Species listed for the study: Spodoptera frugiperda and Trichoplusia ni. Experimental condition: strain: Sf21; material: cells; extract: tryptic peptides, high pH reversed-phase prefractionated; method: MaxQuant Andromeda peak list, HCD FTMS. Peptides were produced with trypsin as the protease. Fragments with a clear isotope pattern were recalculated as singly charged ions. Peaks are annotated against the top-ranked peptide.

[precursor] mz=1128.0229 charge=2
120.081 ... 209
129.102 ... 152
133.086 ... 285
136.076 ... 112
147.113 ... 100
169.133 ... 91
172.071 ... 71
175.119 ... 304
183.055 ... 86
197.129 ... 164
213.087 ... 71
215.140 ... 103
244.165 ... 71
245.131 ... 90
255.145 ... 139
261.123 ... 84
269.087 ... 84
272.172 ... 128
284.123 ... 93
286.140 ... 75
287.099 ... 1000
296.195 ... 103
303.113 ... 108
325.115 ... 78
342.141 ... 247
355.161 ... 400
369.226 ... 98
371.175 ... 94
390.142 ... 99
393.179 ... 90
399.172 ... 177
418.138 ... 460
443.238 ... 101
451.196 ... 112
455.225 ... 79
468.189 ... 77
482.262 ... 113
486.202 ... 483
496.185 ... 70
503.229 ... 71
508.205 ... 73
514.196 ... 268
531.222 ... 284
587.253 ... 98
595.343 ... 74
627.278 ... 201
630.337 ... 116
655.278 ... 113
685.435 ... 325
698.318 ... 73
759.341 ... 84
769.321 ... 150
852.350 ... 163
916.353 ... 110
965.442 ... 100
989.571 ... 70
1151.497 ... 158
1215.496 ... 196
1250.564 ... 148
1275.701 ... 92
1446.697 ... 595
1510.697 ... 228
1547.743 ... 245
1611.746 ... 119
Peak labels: 147.11 = y1 | 393.18 = y3 | 508.21 = y4 | 655.28 = y5 | 769.32 = y6 | 916.35 = y7 | 1215.50 = y10 | 1510.70 = y13 | 1611.75 = y14 | 287.10 = b3 | 418.14 = b4 | 531.22 = b5 | 129.10 = y1-H2O | 852.35 = y7-CH4SO | 965.44 = y8-CH4SO | 1151.50 = y10-CH4SO | 1250.56 = y11-CH4SO | 698.32 = y12-H2O++ | 1446.70 = y13-CH4SO | 1547.74 = y14-CH4SO | 269.09 = b3-H2O | 514.20 = b5-NH3 | 627.28 = b6-NH3 | 390.14 = a4 | 503.23 = a5 | 286.14 = int. VGE | 296.20 = int. PVV | 303.11 = int. GNM | 482.26 = int. PVVGE | 595.34 = int. PVVGEI | 120.08 = imm(F)
Peptide: DGNMLITPVVGEIM[+15.9949]NFDMDK [firm, 99%]
Modifications: oxidation on M14; Chemical formula: C96H155N23O33S3; Bond coverage: 12 of 19; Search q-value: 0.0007; Stretches of unproven order: D1-N3, P8-V10, G11-I13, M18-D19